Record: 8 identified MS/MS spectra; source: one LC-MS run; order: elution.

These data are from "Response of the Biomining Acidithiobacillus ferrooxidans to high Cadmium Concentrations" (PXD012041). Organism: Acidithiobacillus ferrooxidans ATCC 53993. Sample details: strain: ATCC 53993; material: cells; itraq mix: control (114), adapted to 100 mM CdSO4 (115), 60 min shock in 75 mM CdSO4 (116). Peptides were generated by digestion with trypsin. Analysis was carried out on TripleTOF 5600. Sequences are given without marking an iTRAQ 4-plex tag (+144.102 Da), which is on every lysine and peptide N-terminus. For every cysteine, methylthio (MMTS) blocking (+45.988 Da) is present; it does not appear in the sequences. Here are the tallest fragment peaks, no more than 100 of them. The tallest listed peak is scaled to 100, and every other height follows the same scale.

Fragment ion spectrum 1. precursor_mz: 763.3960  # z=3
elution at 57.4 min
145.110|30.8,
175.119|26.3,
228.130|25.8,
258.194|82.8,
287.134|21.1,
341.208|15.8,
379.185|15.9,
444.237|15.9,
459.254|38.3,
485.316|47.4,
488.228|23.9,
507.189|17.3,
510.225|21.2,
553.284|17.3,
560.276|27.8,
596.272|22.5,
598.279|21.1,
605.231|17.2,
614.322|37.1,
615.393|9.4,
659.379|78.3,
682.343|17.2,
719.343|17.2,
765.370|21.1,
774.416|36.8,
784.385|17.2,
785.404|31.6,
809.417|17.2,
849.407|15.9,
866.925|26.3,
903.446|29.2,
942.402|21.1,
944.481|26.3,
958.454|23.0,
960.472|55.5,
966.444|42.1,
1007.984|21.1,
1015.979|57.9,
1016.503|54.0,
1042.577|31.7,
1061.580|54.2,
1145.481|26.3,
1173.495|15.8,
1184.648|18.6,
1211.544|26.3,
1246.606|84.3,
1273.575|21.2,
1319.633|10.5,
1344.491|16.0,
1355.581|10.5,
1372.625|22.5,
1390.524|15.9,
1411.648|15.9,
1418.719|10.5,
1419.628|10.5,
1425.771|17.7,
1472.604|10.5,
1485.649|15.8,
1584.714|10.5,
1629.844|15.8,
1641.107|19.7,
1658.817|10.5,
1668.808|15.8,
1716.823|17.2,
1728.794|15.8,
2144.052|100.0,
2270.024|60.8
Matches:
  LVQAGTRGDGQTGEDVTANVR 0.99
Modifications: only the fixed ones
Ions assigned: 175.119 is y1 | 659.379 is y6 | 774.416 is y7 | 903.446 is y8 | 960.472 is y9 | 1246.606 is y12 | 866.925 is y17++ | 966.444 is y19++ | 1015.979 is y20++ | 258.194 is b1 | 485.316 is b3 | 1042.577 is b9 | 614.322 is b11++ | 1007.984 is b19++ | 287.134 is int GQT | 145.110 is whole tag

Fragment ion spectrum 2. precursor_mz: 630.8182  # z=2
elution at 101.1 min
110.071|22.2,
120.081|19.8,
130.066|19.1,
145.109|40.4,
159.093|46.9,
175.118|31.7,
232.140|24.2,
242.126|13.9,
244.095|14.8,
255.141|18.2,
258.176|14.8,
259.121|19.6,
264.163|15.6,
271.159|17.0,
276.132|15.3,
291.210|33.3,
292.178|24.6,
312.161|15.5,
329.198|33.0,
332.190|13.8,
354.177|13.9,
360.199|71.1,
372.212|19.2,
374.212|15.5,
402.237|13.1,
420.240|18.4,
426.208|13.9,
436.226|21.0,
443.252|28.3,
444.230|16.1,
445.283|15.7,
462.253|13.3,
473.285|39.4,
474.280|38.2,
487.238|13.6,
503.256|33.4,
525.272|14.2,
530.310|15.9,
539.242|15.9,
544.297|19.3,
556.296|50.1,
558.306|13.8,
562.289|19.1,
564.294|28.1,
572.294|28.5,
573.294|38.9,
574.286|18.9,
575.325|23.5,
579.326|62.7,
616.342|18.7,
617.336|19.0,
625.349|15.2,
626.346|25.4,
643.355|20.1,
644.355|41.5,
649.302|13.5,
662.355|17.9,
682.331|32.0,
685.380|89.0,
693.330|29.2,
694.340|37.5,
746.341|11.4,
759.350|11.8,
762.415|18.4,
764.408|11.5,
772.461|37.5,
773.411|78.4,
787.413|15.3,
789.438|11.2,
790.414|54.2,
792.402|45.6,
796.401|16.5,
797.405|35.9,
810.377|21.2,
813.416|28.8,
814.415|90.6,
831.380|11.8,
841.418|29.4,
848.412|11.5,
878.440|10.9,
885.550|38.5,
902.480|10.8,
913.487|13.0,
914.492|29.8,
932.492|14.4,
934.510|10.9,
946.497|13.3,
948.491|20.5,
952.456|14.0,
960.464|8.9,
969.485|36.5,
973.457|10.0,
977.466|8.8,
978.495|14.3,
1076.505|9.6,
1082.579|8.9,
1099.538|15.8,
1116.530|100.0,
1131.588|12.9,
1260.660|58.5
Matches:
  FQFDQYLR 0.90
Modifications: only the fixed ones
Ions assigned: 175.118 is y1 | 579.326 is y4 | 694.340 is y5 | 841.418 is y6 | 969.485 is y7 | 292.178 is b1 | 420.240 is b2 | 682.331 is b4 | 810.377 is b5 | 973.457 is b6 | 562.289 is y4-NH3 | 952.456 is y7-NH3 | 120.081 is immonium F | 145.109 is whole tag

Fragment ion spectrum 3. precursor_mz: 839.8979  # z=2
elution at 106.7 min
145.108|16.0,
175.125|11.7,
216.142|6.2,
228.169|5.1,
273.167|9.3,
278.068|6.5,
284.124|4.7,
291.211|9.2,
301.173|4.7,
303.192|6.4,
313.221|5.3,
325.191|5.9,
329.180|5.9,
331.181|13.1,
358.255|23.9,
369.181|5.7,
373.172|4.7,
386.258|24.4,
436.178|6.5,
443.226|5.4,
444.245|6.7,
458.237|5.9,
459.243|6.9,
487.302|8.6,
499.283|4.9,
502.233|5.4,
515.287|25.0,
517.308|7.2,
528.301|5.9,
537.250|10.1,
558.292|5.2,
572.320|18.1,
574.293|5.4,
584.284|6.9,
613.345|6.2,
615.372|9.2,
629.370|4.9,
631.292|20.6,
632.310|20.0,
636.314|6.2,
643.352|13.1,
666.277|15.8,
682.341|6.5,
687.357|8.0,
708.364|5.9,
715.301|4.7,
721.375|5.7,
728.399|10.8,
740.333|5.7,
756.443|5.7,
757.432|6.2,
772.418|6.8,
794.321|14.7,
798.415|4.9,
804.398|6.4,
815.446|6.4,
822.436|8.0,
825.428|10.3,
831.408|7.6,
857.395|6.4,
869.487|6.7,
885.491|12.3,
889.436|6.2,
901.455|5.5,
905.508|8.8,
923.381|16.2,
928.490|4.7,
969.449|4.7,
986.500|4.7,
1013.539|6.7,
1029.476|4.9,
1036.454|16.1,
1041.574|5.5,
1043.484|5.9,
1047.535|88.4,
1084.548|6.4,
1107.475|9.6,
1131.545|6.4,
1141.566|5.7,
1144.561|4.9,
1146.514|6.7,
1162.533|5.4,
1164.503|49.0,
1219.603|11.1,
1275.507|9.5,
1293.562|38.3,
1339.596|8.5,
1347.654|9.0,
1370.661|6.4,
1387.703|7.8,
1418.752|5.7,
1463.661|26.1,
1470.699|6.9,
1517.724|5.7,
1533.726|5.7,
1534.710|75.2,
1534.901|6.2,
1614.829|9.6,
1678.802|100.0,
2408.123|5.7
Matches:
  AGLEGALEQCQVDR 0.99
Modifications: only the fixed ones
Ions assigned: 666.277 is y5 | 794.321 is y6 | 923.381 is y7 | 1036.454 is y8 | 1107.475 is y9 | 1164.503 is y10 | 1293.562 is y11 | 1463.661 is y13 | 216.142 is b1 | 273.167 is b2 | 386.258 is b3 | 515.287 is b4 | 572.320 is b5 | 643.352 is b6 | 756.443 is b7 | 885.491 is b8 | 1013.539 is b9 | 1162.533 is b10 | 1146.514 is y10-H2O | 358.255 is a3 | 487.302 is a4 | 1678.802 is precursor | 145.108 is whole tag

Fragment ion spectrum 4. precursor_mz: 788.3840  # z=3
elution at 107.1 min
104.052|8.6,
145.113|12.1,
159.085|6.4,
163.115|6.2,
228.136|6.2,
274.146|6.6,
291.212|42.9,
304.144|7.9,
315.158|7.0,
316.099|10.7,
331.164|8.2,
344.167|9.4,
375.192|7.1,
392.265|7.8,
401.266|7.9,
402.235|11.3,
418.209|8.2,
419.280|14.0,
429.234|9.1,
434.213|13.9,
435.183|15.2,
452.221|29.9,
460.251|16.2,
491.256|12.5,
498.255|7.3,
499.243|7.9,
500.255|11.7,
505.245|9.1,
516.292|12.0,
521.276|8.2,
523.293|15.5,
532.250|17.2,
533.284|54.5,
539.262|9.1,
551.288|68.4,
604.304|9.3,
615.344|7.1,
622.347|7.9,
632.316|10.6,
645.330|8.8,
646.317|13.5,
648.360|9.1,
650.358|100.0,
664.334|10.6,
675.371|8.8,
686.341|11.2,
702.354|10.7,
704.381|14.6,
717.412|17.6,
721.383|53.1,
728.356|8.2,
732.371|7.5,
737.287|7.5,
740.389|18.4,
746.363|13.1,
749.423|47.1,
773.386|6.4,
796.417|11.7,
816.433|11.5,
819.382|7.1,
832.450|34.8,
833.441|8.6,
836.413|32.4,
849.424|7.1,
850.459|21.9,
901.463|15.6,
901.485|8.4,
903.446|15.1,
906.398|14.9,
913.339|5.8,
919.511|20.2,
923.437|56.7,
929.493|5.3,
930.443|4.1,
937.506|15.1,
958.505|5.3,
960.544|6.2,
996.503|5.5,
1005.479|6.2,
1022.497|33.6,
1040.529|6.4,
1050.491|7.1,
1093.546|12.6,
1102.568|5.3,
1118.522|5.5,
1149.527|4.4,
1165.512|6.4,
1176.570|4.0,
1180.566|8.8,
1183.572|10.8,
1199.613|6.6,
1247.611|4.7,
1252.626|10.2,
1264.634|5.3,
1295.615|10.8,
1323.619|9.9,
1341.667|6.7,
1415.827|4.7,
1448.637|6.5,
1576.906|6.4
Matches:
  YGSVVVTSMDSAVSDGMNQK 0.99
Modifications: only the fixed ones
Ions assigned: 291.212 is y1 | 419.280 is y2 | 721.383 is y5 | 836.413 is y6 | 923.437 is y7 | 1022.497 is y8 | 1093.546 is y9 | 1180.566 is y10 | 1295.615 is y11 | 452.221 is b3 | 551.288 is b4 | 650.358 is b5 | 749.423 is b6 | 850.459 is b7 | 937.506 is b8 | 1183.572 is b10 | 1341.667 is b12 | 516.292 is y3-NH3 | 819.382 is y6-NH3 | 906.398 is y7-NH3 | 1005.479 is y8-NH3 | 434.213 is b3-H2O | 533.284 is b4-H2O | 832.450 is b7-H2O | 919.511 is b8-H2O | 1323.619 is b12-H2O | 523.293 is a4 | 104.052 is immonium M

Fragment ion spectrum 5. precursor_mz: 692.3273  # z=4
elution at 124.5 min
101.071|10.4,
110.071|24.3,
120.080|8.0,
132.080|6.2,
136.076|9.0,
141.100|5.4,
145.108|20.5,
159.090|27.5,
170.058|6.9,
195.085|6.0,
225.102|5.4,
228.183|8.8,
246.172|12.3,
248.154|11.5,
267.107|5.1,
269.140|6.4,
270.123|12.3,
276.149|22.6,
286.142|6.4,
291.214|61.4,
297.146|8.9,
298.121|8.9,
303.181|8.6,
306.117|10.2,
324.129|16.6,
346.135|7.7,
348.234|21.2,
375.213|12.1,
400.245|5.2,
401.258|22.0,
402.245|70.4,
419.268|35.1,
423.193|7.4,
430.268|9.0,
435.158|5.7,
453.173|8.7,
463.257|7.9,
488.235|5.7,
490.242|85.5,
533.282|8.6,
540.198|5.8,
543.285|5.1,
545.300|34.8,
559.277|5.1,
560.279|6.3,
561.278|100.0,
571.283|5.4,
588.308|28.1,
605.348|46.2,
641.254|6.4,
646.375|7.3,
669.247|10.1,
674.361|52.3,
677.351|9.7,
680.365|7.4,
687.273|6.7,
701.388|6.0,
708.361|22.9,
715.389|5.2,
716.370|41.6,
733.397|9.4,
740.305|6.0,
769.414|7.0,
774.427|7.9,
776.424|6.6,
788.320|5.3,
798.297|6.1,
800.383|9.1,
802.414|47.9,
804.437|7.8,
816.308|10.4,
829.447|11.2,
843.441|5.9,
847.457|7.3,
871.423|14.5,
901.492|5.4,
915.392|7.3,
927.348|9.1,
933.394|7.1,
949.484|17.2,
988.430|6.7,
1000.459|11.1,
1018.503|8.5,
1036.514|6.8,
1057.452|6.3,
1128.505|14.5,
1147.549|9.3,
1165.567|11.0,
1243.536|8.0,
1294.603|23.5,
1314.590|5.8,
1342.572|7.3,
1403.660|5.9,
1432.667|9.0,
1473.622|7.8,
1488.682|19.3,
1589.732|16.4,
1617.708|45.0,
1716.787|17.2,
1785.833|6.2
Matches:
  MVDALQFSEEHGEVCPAQWQK 0.99
Modifications: only the fixed ones
Ions assigned: 291.214 is y1 | 419.268 is y2 | 605.348 is y3 | 303.181 is y3++ | 733.397 is y4 | 804.437 is y5 | 901.492 is y6 | 276.149 is b1 | 375.213 is b2 | 490.242 is b3 | 561.278 is b4 | 674.361 is b5 | 802.414 is b6 | 949.484 is b7 | 1036.514 is b8 | 1165.567 is b9 | 1294.603 is b10 | 1488.682 is b12 | 1617.708 is b13 | 1716.787 is b14 | 933.394 is b15++ | 401.258 is y2-H2O | 402.245 is y2-NH3 | 716.370 is y4-NH3 | 1018.503 is b8-H2O | 1147.549 is b9-H2O | 248.154 is a1 | 533.282 is a4 | 774.427 is a6 | 1589.732 is a13 | 195.085 is int HG | 267.107 is int EH | 306.117 is int EHG-H2O | 324.129 is int EHG | 423.193 is int HGEV | 101.071 is immonium Q | 110.071 is immonium H | 120.080 is immonium F | 159.090 is immonium W | 145.108 is whole tag
Probable second peptide in the scan: TLADYYEQVAVDVDGK (3+, m/z 692.02): 348.234 is y2 | 463.257 is y3 | 545.300 is b4 | 677.351 is y5 | 708.361 is b5 | 776.424 is y6 | 847.457 is y7 | 871.423 is b6

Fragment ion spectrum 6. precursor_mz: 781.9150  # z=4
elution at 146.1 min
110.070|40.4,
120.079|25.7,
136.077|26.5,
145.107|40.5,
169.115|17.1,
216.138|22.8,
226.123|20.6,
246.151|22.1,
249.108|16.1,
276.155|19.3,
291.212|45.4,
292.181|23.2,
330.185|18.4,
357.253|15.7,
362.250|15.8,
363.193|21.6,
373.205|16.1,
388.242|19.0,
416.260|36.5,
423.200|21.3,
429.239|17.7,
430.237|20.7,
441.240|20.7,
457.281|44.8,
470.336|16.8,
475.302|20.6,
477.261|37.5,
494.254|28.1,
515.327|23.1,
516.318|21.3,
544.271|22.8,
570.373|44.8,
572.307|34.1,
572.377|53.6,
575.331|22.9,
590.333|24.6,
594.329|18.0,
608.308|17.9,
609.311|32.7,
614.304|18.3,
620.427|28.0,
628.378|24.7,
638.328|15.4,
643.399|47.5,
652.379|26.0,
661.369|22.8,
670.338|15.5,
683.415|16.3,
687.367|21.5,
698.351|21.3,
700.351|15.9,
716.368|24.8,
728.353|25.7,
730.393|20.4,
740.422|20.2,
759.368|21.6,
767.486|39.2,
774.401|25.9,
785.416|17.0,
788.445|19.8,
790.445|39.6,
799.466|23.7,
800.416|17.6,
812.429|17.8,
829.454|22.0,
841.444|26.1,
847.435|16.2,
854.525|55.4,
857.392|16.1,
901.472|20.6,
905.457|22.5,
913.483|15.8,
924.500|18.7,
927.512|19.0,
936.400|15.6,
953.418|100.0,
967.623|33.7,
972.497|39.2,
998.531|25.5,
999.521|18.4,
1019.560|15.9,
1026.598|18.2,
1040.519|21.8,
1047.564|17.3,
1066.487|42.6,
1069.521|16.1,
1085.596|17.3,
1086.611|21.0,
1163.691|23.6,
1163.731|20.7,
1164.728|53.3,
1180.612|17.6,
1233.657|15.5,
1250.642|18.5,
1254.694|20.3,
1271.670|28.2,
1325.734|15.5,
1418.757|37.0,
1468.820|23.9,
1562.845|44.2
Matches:
  TVAVQFPAEYHVAELAGQAAQFHLQVR 0.90
Modifications: only the fixed ones
Ions assigned: 652.379 is y5 | 799.466 is y6 | 927.512 is y7 | 998.531 is y8 | 1254.694 is y11 | 246.151 is b1 | 416.260 is b3 | 515.327 is b4 | 643.399 is b5 | 790.445 is b6 | 1250.642 is b10 | 1180.612 is y10-NH3 | 110.070 is immonium H | 120.079 is immonium F | 136.077 is immonium Y | 145.107 is whole tag

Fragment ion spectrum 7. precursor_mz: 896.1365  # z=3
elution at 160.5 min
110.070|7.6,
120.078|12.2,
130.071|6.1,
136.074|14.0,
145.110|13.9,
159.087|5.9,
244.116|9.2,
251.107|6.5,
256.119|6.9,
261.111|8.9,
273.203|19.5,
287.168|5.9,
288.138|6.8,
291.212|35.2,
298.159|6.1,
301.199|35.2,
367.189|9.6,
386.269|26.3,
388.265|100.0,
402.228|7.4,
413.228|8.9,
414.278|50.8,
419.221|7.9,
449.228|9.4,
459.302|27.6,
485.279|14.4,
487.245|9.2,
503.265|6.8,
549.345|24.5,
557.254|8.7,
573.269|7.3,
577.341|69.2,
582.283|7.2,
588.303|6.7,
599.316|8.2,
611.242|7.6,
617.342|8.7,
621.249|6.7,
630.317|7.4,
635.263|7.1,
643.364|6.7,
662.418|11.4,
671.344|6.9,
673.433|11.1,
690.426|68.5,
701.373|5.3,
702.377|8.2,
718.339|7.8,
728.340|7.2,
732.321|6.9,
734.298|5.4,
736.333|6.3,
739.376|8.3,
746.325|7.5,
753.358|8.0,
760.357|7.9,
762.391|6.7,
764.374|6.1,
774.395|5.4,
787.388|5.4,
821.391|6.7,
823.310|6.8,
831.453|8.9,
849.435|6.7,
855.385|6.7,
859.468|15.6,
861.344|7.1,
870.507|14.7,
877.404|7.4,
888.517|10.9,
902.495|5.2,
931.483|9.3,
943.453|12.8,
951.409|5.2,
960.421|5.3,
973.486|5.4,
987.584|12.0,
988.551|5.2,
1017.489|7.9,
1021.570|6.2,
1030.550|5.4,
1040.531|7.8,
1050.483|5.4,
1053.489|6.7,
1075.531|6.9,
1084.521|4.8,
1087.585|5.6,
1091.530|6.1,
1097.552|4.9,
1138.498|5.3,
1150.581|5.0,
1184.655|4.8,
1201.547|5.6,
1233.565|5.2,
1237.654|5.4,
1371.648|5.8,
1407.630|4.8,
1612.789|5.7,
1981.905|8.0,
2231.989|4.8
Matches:
  GVIYLPTVSYSEMNEWTLAPK 0.99
Modifications: only the fixed ones
Ions assigned: 291.212 is y1 | 388.265 is y2 | 459.302 is y3 | 673.433 is y5 | 988.551 is y7 | 1612.789 is y12 | 301.199 is b2 | 414.278 is b3 | 577.341 is b4 | 690.426 is b5 | 888.517 is b7 | 987.584 is b8 | 870.507 is b7-H2O | 273.203 is a2 | 549.345 is a4 | 136.074 is immonium Y

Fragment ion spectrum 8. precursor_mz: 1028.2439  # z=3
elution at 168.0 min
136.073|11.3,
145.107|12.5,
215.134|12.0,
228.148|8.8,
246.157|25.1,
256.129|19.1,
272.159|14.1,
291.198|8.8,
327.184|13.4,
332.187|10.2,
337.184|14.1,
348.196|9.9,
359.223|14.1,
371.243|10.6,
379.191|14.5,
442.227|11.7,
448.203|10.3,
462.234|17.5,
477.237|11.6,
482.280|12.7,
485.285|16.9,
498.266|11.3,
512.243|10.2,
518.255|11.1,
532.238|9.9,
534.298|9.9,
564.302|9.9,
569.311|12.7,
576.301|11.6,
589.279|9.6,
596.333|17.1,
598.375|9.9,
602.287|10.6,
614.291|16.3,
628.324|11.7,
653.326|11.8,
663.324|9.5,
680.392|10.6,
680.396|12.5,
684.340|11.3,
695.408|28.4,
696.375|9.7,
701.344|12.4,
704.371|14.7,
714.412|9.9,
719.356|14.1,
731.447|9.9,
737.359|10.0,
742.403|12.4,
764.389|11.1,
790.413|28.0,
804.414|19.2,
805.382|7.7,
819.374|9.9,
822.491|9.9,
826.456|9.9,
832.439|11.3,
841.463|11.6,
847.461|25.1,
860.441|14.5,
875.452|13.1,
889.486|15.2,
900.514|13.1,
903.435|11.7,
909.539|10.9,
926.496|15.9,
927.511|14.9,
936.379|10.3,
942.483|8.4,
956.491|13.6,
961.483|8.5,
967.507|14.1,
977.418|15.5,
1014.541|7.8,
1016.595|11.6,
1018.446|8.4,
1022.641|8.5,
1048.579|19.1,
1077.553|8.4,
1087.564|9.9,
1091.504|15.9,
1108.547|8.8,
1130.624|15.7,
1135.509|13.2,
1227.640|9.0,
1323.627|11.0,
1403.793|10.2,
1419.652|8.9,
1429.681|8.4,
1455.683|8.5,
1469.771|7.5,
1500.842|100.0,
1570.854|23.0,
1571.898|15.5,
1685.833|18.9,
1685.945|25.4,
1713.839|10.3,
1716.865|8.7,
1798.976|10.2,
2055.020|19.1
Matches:
  TIPASVLTLEDLNAPGSFKEIINVPR 0.90
Modifications: only the fixed ones
Ions assigned: 371.243 is y3 | 485.285 is y4 | 598.375 is y5 | 1403.793 is y11 | 1500.842 is y12 | 1571.898 is y13 | 1685.945 is y14 | 246.157 is b1 | 822.491 is y7-H2O | 695.408 is b6-H2O | 909.539 is b8-H2O | 1022.641 is b9-H2O